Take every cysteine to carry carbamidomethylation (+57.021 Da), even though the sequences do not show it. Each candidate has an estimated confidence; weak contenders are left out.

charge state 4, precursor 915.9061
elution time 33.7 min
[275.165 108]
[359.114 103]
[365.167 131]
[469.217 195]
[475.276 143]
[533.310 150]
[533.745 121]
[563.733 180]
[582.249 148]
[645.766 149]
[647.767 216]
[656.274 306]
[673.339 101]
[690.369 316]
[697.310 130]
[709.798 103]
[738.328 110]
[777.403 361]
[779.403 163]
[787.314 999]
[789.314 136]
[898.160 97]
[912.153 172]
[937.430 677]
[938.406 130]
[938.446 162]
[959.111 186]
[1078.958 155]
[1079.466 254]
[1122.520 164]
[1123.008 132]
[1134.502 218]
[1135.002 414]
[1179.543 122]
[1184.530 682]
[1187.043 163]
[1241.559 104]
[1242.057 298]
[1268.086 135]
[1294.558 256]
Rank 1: CIHSSAMPQNYQDSLGHEVIVN[Deamidated]NQCSTNSLQK
Confidence: moderate, 80%
Other possibilities: CIHSSAMPQNYQDSLGHEVIVNN[Deamidated]QCSTNSLQK [very weak, 5%]
Too few site-determining ions to place the modification firmly.
Measured neutral mass: 3659.595 Da
Marked peaks for the leading candidate: 275.165 (y2), 469.217 (y8 2+), 475.276 (y4), 563.733 (b10 2+), 656.274 (b6), 673.339 (y6-NH3), 690.369 (y6), 697.310 (y12 2+), 777.403 (y7), 787.314 (b7), 937.430 (y8), 1122.520 (y20 2+), 1134.502 (b20 2+), 1135.002 (b20 2+ 13C), 1179.543 (y10), 1241.559 (b22 2+), 1242.057 (b22 2+ 13C), 1268.086 (y22 2+), 1294.558 (y11)

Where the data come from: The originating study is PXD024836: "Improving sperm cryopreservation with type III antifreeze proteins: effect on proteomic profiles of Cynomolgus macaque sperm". Recorded for this sample: organism: Macaca fascicularis; material: sperm. The digesting enzyme was trypsin. Instrument of acquisition: timsTOF Pro.